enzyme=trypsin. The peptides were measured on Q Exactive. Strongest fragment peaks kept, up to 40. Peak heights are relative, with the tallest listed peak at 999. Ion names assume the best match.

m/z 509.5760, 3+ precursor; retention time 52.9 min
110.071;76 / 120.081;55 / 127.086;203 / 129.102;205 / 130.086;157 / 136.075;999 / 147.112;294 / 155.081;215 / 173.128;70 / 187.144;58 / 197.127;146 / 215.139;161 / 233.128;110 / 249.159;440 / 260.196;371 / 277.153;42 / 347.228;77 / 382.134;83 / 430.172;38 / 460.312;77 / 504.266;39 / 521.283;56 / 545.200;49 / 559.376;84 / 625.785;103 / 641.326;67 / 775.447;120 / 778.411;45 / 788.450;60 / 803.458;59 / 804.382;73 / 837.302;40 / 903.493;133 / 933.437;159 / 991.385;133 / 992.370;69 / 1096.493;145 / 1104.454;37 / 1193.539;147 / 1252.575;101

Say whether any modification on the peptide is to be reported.
None.

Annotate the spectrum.
y1 +K 147.11
y2 +I 260.20
y4 +ED 504.27
y5 +H 641.33
y6 +Y 804.38
y7 +E 933.44
y8 +Y 1096.49
y9 +P 1193.54
y10++ +G 625.79
b2 +LY 277.15
y1-H2O 129.10
y1-NH3 130.09
a2 249.16
internal GP-CO 127.09
internal GP 155.08
internal HED 382.13
internal EYH 430.17
internal YHED 545.20
immonium H 110.07
immonium Y 136.08

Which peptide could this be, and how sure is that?
LYGPYEYHEDIK
Posterior probability: 99%

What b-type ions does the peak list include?
b2.

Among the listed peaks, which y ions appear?
y1, y2, y4, y5, y6, y7, y8, y9 and y10.